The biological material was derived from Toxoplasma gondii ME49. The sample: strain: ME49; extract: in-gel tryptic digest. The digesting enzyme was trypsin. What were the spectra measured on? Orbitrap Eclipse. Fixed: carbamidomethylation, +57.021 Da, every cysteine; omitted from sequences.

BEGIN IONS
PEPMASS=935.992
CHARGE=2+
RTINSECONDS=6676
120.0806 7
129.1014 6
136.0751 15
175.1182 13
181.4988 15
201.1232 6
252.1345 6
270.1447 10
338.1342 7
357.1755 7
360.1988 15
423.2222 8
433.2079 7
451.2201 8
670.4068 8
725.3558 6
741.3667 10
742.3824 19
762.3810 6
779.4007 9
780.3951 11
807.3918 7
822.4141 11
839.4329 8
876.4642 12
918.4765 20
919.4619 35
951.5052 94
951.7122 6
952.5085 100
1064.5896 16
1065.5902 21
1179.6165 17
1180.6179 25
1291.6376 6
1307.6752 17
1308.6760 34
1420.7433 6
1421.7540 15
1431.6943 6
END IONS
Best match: LSSYLQDIPLGFFQSR (confident)
Elemental formula: C87H131N21O25
Share of listed intensity explained: 61%
Backbone bonds with an ion: 8 of 15
From protein: Inner membrane complex protein 24 (TGME49_258470, A0A125YLP9)
Position in protein: 110-125
Organism: Toxoplasma gondii
Neutral mass: 1869.969 Da
Residues whose order the peaks leave open: L1-S2, S3-Y4, P9-L10, G11-S15
Labelled peaks:
| m/z | ion |
|---|---|
| 120.0806 | imm(F) |
| 136.0751 | imm(Y) |
| 175.1182 | y1 |
| 201.1232 | b2 |
| 270.1447 | b3-H2O |
| 338.1342 | SSY internal |
| 357.1755 | LQD internal |
| 423.2222 | a4 |
| 433.2079 | b4-H2O |
| 451.2201 | b4 |
| 741.3667 | y6 |
| 807.3918 | b7 |
| 951.5052 | y8 |
| 952.5085 | y8 13C |
| 1064.5896 | y9 |
| 1065.5902 | y9 13C |
| 1179.6165 | y10 |
| 1180.6179 | y10 13C |
| 1307.6752 | y11 |
| 1420.7433 | y12 |